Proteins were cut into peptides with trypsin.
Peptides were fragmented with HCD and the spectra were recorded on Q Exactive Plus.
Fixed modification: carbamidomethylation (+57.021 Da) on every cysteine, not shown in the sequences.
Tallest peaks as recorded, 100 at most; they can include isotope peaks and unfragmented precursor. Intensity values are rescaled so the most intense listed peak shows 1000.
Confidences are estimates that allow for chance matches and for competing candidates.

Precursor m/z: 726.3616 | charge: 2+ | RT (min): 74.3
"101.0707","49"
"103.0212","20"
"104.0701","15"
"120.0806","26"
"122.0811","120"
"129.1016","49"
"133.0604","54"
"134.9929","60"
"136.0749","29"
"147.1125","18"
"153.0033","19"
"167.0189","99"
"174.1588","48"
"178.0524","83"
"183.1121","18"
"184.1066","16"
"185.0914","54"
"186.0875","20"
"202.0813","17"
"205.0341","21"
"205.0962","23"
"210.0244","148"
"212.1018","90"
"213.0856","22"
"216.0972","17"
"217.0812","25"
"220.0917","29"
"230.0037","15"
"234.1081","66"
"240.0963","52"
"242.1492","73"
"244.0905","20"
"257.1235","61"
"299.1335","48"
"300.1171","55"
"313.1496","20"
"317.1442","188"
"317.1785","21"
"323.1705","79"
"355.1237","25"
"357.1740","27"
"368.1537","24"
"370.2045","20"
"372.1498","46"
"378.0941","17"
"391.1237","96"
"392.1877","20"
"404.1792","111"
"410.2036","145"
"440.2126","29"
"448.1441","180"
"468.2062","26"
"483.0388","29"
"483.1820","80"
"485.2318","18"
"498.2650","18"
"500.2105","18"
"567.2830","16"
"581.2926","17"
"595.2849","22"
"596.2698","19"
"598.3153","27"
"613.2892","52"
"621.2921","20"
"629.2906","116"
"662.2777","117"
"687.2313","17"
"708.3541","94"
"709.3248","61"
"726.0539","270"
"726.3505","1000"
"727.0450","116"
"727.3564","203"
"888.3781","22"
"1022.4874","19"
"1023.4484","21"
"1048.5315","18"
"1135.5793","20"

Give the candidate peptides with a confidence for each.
{"LQQQDLPPQSPNS": "99%"}

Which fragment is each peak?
{"101.07": "imm(Q)", "202.08": "y2-H2O+", "220.09": "y2+", "242.15": "b2+", "299.13": "y3-H2O+", "300.12": "y3-NH3+", "313.15": "int. PQS", "317.14": "y3+", "323.17": "int. PPQ", "357.17": "int. QDL", "370.20": "b3+", "372.15": "int. QQD", "404.18": "y4+", "410.20": "int. PPQS", "485.23": "int. QQDL", "498.27": "b4+", "500.21": "int. QQQD", "595.28": "b5-H2O+", "596.27": "b5-NH3+", "613.29": "b5+", "621.29": "int. PPQSPN", "629.29": "y6+", "708.35": "b6-H2O+", "709.32": "y7-NH3+", "1048.53": "b9+", "1135.58": "b10+"}

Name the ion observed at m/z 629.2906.
It is y6+ at m/z 629.2906: the last 6 residues (PQSPNS), charge 1+.